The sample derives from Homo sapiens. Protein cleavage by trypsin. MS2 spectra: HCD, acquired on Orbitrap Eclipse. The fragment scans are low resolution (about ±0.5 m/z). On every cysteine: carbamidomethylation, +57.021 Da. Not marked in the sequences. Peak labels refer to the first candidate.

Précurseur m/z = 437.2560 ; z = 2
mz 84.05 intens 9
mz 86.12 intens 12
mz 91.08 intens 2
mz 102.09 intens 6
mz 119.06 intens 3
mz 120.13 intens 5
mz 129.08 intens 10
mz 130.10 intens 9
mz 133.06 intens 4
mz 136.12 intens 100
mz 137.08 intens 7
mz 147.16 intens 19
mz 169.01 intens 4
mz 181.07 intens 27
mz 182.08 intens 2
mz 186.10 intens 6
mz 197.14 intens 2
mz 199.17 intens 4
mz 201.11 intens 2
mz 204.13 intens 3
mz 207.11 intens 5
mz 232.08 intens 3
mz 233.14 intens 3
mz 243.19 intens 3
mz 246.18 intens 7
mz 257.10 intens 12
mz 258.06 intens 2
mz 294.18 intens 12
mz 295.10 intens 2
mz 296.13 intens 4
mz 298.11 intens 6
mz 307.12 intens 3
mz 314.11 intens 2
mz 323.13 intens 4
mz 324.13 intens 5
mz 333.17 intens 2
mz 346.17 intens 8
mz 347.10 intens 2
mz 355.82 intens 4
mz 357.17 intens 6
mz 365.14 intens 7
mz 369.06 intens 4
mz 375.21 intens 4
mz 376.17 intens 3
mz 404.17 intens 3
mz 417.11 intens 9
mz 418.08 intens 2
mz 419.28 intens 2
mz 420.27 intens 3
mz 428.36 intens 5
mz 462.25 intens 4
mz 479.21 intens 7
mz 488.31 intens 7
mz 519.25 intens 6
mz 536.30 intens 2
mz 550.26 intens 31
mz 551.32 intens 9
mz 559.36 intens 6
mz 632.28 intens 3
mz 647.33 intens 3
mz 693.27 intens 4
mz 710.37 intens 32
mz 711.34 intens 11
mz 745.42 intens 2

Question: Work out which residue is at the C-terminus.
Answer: Lysine [K].

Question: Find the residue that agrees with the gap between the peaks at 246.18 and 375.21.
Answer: It works out to 129.03, which fits glutamate (E) (residue mass 129.04).

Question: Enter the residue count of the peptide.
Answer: Peptide length = 8 residues.

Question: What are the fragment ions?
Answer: y1 +K 147.16; y2 +V 246.18; y3 +E 375.21; y4 +L 488.31; y6 +KE 745.42; b2 +AG 129.08; b3 +K 257.10; y3-H2O 357.17; b7-NH3 710.37; Imm-L/I 86.12; b7-NH3 13C 711.34

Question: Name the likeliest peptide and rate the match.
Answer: AGKELEVK - good; alternatively QEKLVEK - speculative
Different peptides fit this precursor.

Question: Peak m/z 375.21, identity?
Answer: The annotation at m/z 375.21 is y3, which stands for the last 3 residues (EVK), charge 1+.